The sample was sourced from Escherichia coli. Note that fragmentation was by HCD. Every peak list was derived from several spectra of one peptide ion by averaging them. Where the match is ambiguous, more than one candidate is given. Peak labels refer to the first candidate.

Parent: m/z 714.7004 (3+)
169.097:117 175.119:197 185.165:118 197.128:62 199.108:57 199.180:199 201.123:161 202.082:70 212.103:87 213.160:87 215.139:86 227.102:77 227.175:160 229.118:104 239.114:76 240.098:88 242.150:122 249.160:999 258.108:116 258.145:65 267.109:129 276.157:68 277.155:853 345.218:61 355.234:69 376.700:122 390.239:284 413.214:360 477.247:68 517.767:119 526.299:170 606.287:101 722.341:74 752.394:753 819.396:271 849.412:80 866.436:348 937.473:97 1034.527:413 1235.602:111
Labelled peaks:
* 249.16 = a2
* 277.16 = b2
* 752.39 = y6
* 1034.53 = y9
* 413.21 = y3
* 866.44 = y7
* 390.24 = b3
* 199.18 = internal LL-CO
* 526.30 = y4
* 227.18 = internal LL
* 267.11 = internal HE
* 376.70 = y6 2+
* 242.15 = internal LQ
* 517.77 = y9 2+
* 169.10 = internal PA
* 606.29 = internal PEIHE
* 937.47 = y8
* 212.10 = internal NP
* 849.41 = y7-NH3
* 227.10 = internal PE
* 239.11 = internal HE-CO
* 355.23 = internal LLQ
* 477.25 = internal PEIH
* 276.16 = y2
* 258.15 = y2-H2O
* 199.11 = internal PE-CO
Suggested sequence: YLLLQQFSN(deam)PANPEIHEK - 45%; or YLLLQQ(deam)FSNPANPEIHEK - 30%; or YLLLQ(deam)QFSNPANPEIHEK - 25%
Source protein: Cysteine synthase A (cysK, P0ABK5) | Location: 138-155 | Species: Escherichia coli